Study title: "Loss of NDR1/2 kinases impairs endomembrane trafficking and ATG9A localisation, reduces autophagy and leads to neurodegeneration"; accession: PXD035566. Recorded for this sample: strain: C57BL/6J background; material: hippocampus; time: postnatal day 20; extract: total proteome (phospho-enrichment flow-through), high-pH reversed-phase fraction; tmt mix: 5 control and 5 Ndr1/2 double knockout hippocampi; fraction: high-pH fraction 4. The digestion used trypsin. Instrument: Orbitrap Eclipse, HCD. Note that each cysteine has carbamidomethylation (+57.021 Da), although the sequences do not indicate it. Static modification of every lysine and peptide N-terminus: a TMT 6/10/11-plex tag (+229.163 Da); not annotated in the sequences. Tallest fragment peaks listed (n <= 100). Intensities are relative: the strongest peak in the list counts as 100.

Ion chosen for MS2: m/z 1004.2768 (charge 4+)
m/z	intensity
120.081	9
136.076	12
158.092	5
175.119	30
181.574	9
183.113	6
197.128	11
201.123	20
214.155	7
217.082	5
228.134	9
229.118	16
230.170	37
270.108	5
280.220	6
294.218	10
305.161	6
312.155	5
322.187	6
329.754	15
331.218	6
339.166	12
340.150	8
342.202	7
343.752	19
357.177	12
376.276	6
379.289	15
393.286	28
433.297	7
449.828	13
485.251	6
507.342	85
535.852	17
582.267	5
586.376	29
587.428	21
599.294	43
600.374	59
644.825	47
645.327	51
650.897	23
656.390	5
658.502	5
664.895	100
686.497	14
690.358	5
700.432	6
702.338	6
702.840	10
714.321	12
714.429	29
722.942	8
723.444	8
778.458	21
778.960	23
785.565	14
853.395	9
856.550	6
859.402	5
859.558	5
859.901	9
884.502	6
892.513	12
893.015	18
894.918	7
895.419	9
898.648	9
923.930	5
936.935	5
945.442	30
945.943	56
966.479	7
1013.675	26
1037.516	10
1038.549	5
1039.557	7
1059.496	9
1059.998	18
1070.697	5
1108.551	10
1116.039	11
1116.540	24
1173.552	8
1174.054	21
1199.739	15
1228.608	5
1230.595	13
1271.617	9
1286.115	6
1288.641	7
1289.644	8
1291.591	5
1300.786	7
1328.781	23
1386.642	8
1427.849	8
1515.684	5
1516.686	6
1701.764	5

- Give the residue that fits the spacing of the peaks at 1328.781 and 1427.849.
  The gap amounts to 99.068; the matching residue is valine (V) at residue mass 99.068.

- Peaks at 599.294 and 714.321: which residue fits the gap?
  gap=115.027; residue=aspartate (D); residue mass=115.027

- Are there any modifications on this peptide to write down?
  No, nothing to report.

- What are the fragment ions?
  y1 (175.12), y2 (322.19), y3 (485.25), y4 (599.29), y5 (714.32), y10 (1288.64), y10²⁺ (644.83), y11²⁺ (702.34), y14²⁺ (859.40), y15²⁺ (894.92), y16²⁺ (945.44), y18²⁺ (1059.50), y19²⁺ (1116.04), y20²⁺ (1173.55), b1 (587.43), b1²⁺ (294.22), b2 (686.50), b2²⁺ (343.75), b3 (785.57), b3²⁺ (393.29), b4 (898.65), b4²⁺ (449.83), b5 (1013.68), b5²⁺ (507.34), b6 (1070.70), b6²⁺ (535.85), b7 (1199.74), b7²⁺ (600.37), b8 (1328.78), b8²⁺ (664.90), b9 (1427.85), b9²⁺ (714.43), b10²⁺ (778.46), b12²⁺ (892.51), y1-NH3 (158.09), y2-NH3 (305.16), y4-NH3 (582.27), y6-NH3 (853.40), y7-NH3 (966.48), y8-NH3 (1037.52), y9-NH3 (1108.55), y10-NH3 (1271.62), y11-NH3 (1386.64), y12-NH3 (1515.68), y16-NH3²⁺ (936.94), a2 (658.50), a8 (1300.79), int LD-CO (201.12), int DT (217.08), int VQ (228.13), int LD (229.12), int EVQ-H2O (339.17), int IDI (342.20), int EVQ (357.18), immonium F (120.08), immonium Y (136.08), cleaved tag (230.17), y10²⁺ M+1 (645.33), y11²⁺ M+1 (702.84), b10²⁺ M+1 (778.96), y14²⁺ M+1 (859.90), b12²⁺ M+1 (893.02), y15²⁺ M+1 (895.42), y16²⁺ M+1 (945.94), y18²⁺ M+1 (1060.00), y19²⁺ M+1 (1116.54), y10 M+1 (1289.64), y12-NH3 M+1 (1516.69)

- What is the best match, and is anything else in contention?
  KVVLDGEEVQIDILDTAGQEDYAAIRDNYFR (confidence 0.99)

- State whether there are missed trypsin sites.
  The enzyme failed to cut after K1 and R26, giving a count of 2.

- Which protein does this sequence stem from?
  Ras-related protein Ral-A (Rala, P63321), residues 54 to 84 (shared; other genes: 1).